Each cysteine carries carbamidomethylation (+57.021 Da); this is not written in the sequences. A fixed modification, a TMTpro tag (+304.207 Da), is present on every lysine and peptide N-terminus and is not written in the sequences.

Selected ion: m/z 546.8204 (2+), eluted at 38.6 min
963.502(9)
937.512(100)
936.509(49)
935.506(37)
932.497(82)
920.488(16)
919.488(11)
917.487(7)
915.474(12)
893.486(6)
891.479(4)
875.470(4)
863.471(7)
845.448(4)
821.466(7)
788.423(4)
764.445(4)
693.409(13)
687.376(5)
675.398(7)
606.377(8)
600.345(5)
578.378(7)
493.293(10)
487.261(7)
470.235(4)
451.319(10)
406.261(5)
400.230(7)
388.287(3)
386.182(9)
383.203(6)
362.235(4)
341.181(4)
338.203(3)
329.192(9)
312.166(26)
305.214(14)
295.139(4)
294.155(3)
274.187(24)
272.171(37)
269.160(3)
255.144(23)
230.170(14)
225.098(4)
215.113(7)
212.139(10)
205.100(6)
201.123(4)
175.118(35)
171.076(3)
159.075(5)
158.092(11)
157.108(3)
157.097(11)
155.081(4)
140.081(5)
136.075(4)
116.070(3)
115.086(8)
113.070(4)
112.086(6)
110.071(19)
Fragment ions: 175.12: y1+ +R | 272.17: y2+ +P | 329.19: y3+ +G | 400.23: y4+ +A | 487.26: y5+ +S | 600.35: y6+ +L | 687.38: y7+ +S | 406.26: b1+ +T | 493.29: b2+ +S | 606.38: b3+ +L | 693.41: b4+ +S | 764.45: b5+ +A | 821.47: b6+ +G | 157.11: y1-H2O+ | 158.09: y1-NH3+ | 255.14: y2-NH3+ | 312.17: y3-NH3+ | 383.20: y4-NH3+ | 470.24: y5-NH3+ | 675.40: b4-H2O+ | 578.38: a3+ | 112.09: immonium R-NH3 | 305.21: intact tag
Proposed peptide: TSLSAGPR (0.99)
Molecular formula: C40[13C]7H82N12[15N]2O15
Error: +0.3 ppm
Bonds covered: 7 of 7
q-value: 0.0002
Source protein: Activating signal cointegrator 1 (Trip4, Q9QXN3)
Organism: Mus musculus

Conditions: The sample derives from Mus musculus. Recorded for this sample: material: chondrocytes; extract: total protein (unenriched); fraction: 02. The proteins had been digested by trypsin. The instrument used was Orbitrap Fusion Lumos.